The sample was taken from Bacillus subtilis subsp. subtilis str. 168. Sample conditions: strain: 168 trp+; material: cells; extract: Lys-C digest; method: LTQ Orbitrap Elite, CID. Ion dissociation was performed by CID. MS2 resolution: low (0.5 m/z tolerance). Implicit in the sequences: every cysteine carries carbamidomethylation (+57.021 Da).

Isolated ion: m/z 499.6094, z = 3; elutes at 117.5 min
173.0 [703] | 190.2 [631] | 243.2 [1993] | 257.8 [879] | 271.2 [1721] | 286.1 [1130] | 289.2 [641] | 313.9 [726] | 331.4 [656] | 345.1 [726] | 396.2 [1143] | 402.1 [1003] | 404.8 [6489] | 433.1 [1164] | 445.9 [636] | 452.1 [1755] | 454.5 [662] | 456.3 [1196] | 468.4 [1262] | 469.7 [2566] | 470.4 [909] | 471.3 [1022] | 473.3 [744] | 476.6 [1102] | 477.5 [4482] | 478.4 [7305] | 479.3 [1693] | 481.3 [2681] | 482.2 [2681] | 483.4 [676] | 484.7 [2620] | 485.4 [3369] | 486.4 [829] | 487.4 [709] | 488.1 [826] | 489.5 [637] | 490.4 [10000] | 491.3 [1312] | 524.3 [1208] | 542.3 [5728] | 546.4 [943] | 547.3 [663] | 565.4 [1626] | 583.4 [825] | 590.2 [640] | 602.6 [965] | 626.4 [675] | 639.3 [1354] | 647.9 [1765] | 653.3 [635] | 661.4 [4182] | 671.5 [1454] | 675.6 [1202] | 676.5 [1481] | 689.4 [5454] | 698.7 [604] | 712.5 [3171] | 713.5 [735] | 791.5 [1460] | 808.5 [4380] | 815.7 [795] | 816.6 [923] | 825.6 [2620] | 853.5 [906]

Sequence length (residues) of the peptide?
12 amino acid residues.

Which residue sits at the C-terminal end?
Lysine (K)

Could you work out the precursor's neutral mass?
The calculation (m/z − 1.00728) × 3 returns 1495.806 Da.

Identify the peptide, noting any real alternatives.
TTEPLFFK(+43.01)PVFK, 0.90

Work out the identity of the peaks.
490.4 -> y4; 661.4 -> y5; 331.4 -> y5++; 808.5 -> y6; 404.8 -> y6++; 478.4 -> y7++; 583.4 -> y9++; 647.9 -> y10++; 542.3 -> b5; 689.4 -> b6; 345.1 -> b6++; 602.6 -> b10++; 473.3 -> y4-NH3; 791.5 -> y6-NH3; 524.3 -> b5-H2O; 491.3 -> y4 M+1